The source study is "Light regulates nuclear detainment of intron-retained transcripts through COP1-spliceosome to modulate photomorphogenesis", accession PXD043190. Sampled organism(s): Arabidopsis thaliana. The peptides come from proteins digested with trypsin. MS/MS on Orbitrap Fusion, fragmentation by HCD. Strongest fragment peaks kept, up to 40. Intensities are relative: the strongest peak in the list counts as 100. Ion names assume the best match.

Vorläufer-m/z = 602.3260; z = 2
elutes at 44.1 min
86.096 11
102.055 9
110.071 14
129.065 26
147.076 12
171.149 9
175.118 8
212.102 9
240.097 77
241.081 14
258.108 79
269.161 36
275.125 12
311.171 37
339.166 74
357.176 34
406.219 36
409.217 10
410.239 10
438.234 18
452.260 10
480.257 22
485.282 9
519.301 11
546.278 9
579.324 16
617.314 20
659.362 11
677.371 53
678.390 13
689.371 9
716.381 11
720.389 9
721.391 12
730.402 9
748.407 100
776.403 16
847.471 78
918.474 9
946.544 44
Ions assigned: 269.16 [y2], 406.22 [y3], 519.30 [y4], 677.37 [y6], 748.41 [y7], 847.47 [y8], 946.54 [y9], 258.11 [b2], 357.18 [b3], 659.36 [y6-H2O], 730.40 [y7-H2O], 240.10 [b2-H2O], 241.08 [b2-NH3], 339.17 [b3-H2O], 438.23 [b4-H2O], 102.06 [a1], 129.07 [internal AG], 275.13 [internal HH], 409.22 [internal GTLH], 86.10 [immonium L/I], 110.07 [immonium H]
Peptide: EQVVAGTLHHL
ID confidence: 99%
Modified residues: none
Elemental formula: C53H86N16O16
Error: -2.8 ppm
Share of listed intensity explained: 75%
Cleavages seen: 7 of 10
Precursor neutral mass: 1202.637 Da
Order not shown by the fragments: E1-Q2, G6-T7, H10-L11